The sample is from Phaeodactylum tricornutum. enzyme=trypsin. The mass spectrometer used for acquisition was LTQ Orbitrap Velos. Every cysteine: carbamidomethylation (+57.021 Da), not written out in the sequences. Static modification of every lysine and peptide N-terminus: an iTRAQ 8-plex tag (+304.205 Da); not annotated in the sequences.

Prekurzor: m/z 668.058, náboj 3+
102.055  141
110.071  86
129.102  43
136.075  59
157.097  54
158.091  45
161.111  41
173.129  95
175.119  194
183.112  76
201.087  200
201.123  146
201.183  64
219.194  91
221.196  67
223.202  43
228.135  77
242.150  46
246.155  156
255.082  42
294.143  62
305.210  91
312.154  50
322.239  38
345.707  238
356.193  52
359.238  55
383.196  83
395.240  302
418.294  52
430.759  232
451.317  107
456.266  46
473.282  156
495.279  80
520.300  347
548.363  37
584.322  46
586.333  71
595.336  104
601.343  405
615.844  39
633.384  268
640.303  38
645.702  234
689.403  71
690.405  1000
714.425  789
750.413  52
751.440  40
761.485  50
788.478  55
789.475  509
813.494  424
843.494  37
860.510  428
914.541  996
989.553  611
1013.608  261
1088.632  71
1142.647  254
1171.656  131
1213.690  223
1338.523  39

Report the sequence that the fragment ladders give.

In neutral form, the 3+ precursor at m/z 668.058 has a mass of 2001.152 Da.

y ladder from the C-terminus, baseline water + proton = 19.018:
y1 175.119: +156.101 = R
y2 246.155: +71.036 = A
y3 359.238: +113.083 = L/I
y4 473.282: +114.044 = N
y5 601.343: +128.061 = Q
y6 714.425: +113.082 = L/I
y7 813.494: +99.069 = V
y8 914.541: +101.047 = T
y9 1013.608: +99.067 = V
y10 1142.647: +129.039 = E
y11 1213.690: +71.043 = A
Gap from the last y ion to MH+: 788.47 = residues left unassigned

b ladder, starting at 1.007 for a proton, read from the N-terminus:
b? 520.300: +519.293 = a mass that would fit N + T, or Q + S, after taking off the terminal +304.21
b? 633.384: +113.084 = L/I
b? 690.405: +57.021 = G
b? 789.475: +99.070 = V
b? 860.510: +71.035 = A
b? 989.553: +129.043 = E
b? 1088.632: +99.079 = V

Reading, N- to C-terminus: [519.293]LGVAEVTVLQNLAR (unresolved stretches are given as masses). I and L are not distinguished.

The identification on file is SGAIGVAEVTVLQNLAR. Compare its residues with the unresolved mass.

- [+304.2054]-SGA: calculated 519.296, observed 519.293
Whole peptide: calculated 2001.153 Da, measured 2001.152.

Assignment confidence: almost certain
Fragment matches:
m/z 102.06: E immonium
m/z 129.10: int. GV-CO
m/z 157.10: int. GV
m/z 158.09: y1-NH3
m/z 173.13: int. VT-CO
m/z 175.12: y1
m/z 183.11: int. VT-H2O
m/z 201.09: int. AE
m/z 201.12: int. VT
m/z 228.14: int. NL
m/z 242.15: int. LQ
m/z 246.16: y2
m/z 305.21: whole tag
m/z 356.19: int. LQN
m/z 359.24: y3
m/z 473.28: y4
m/z 520.30: b3
m/z 584.32: y5-NH3
m/z 601.34: y5
m/z 633.38: b4
m/z 690.41: b5
m/z 714.43: y6
m/z 761.49: a6
m/z 789.48: b6
m/z 813.49: y7
m/z 860.51: b7
m/z 914.54: y8
m/z 989.55: b8
m/z 1013.61: y9
m/z 1088.63: b9
m/z 1142.65: y10
m/z 1171.66: b10-H2O
m/z 1213.69: y11